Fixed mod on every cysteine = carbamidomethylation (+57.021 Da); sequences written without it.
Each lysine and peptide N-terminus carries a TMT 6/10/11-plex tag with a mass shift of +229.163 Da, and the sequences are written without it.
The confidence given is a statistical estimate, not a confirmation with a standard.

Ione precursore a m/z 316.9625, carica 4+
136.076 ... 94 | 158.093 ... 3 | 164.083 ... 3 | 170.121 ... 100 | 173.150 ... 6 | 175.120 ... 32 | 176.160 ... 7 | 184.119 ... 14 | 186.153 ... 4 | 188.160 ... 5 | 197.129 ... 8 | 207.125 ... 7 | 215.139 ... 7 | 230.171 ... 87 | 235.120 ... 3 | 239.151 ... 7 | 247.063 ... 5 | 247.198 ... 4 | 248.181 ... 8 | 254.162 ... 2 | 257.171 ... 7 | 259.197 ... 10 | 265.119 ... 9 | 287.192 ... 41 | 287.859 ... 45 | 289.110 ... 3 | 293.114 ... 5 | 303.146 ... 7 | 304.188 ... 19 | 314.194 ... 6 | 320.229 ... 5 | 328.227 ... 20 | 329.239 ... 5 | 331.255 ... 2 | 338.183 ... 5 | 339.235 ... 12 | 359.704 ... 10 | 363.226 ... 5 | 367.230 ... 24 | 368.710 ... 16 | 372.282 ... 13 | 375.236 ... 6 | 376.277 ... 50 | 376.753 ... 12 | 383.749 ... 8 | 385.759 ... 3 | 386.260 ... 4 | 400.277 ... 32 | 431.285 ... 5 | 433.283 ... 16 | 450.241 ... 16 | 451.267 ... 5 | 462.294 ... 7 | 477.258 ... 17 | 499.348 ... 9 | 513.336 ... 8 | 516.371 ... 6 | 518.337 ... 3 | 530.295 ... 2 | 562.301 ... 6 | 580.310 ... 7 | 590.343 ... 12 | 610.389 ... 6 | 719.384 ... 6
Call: GLVRPHK, secure, 99%
Modifications: only the fixed ones; Elemental formula: C52[13C]8H103N15[15N]2O12; Calculated monoisotopic mass: 1263.8181 Da; Backbone bonds with an ion: 6 of 6; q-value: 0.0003; Protein match: Probable ATP-dependent RNA helicase DDX56 (DDX56, Q9NY93); Protein positions: 503-509; Organism: Homo sapiens; Residues whose order the peaks leave open: none
Labelled peaks: tag ion (230.171); y1 (376.277); b1 (287.192); b2 (400.277); b4++ (328.227); y5++ (433.283); a2 (372.282); b5++ (376.753); a1 (259.197); b3 (499.348); y2 (513.336); y4++ (383.749); y2++ (257.171); y4-NH3++ (375.236); y3 (610.389)

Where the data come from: Taxonomy: Homo sapiens. The peptides result from digestion with trypsin. Fragment spectra were generated by HCD and measured on Q Exactive.